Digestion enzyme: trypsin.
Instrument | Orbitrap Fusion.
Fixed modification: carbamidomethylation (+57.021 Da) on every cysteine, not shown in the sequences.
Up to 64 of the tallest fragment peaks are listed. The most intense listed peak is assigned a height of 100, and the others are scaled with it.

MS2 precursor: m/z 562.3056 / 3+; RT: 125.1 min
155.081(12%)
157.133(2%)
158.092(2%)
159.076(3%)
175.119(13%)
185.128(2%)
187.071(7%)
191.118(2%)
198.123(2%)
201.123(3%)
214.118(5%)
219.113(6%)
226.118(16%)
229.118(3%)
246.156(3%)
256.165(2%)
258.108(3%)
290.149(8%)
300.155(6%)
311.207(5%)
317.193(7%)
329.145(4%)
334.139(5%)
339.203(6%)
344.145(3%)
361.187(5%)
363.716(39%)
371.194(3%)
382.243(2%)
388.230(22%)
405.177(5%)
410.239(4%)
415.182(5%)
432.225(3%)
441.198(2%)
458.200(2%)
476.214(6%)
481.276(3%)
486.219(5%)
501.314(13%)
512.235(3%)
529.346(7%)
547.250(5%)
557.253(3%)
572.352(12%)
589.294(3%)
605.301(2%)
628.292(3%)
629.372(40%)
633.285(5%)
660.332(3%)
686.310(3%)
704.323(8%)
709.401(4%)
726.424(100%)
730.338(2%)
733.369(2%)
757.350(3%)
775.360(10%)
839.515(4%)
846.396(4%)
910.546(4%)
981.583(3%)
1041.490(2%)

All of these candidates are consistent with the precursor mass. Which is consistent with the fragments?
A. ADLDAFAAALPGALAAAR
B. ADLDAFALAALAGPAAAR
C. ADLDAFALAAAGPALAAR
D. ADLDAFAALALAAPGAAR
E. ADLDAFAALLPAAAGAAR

ADLDAFAAALPGALAAAR, choice A. Matched ions (b and y): 20 for A, 13 for B, 13 for C, 14 for D and 12 for E.

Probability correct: 0.99
Explained peaks: y8 = 726.424; y7 = 629.372; y8²⁺ = 363.716; y4 = 388.230; PGA internal = 226.118; y5 = 501.314; y1 = 175.119; PG internal = 155.081; y6 = 572.352; b8 = 775.360; b7 = 704.323; AFA internal = 290.149; y3 = 317.193; b2 = 187.071; AF internal = 219.113; ALPG internal = 339.203; b3 = 300.155; DAFA internal = 405.177; AFAA internal = 361.187; AAA internal = 214.118; b5 = 486.219; DAF internal = 334.139; b6 = 633.285; b4 = 415.182; y9 = 839.515; b9 = 846.396; y10 = 910.546; PGALA internal = 410.239; y8-NH3 = 709.401; a2 = 159.076; DL internal = 229.118; y11 = 981.583; b8-H2O = 757.350; DLD internal = 344.145; DL-CO internal = 201.123; PGALAA internal = 481.276; b7-H2O = 686.310; y2 = 246.156; AL internal = 185.128; AF-CO internal = 191.118; y1-NH3 = 158.092; AL-CO internal = 157.133; AAL internal = 256.165